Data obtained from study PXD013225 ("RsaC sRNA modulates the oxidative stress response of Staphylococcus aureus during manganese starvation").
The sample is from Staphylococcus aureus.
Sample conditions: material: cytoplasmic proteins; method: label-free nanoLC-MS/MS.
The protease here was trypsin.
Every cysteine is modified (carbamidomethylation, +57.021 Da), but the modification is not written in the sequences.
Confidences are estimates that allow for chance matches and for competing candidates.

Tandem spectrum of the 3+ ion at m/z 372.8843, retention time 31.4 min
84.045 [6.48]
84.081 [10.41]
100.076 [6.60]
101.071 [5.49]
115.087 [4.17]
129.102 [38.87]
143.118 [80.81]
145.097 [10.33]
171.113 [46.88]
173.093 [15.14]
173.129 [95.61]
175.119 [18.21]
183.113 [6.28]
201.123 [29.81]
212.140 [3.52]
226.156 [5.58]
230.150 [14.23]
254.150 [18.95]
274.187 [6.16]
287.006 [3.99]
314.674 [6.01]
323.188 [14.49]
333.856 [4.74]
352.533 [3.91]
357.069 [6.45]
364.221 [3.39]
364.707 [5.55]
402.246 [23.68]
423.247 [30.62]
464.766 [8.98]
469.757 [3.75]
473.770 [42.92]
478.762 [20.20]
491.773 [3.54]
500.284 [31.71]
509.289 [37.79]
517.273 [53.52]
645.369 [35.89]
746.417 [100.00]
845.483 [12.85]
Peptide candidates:
#1 VATVTKDQVR: very strong, 99%
Modifications: none
Mass error: +1.1 ppm
Intensity explained: 88%
Protein: Large ribosomal subunit protein uL11 (rplK, P0A0F1)
Fragment assignments:
84.045 [6.48] "imm(Q-17)"
84.081 [10.41] "imm(K-17)"
100.076 [6.60] "?"
101.071 [5.49] "imm(Q)"
115.087 [4.17] "?"
129.102 [38.87] "?"
143.118 [80.81] "a2"
145.097 [10.33] "internal-AT-28"
171.113 [46.88] "b2"
173.093 [15.14] "internal-AT"
173.129 [95.61] "internal-TV-28"
175.119 [18.21] "y1"
183.113 [6.28] "internal-TV-18"
201.123 [29.81] "internal-TV"
212.140 [3.52] "internal-TK-18"
226.156 [5.58] "?"
230.150 [14.23] "internal-TK"
254.150 [18.95] "b3-18"
274.187 [6.16] "y2"
287.006 [3.99] "?"
314.674 [6.01] "y5-17(2+)"
323.188 [14.49] "y5(2+)"
333.856 [4.74] "?"
352.533 [3.91] "?"
357.069 [6.45] "?"
364.221 [3.39] "?"
364.707 [5.55] "y6-18(2+)"
402.246 [23.68] "y3"
423.247 [30.62] "y7(2+)"
464.766 [8.98] "y8-18(2+)"
469.757 [3.75] "?"
473.770 [42.92] "y8(2+)"
478.762 [20.20] "?"
491.773 [3.54] "?"
500.284 [31.71] "y9-18(2+)"
509.289 [37.79] "y9(2+)"
517.273 [53.52] "y4"
645.369 [35.89] "y5"
746.417 [100.00] "y6"
845.483 [12.85] "y7"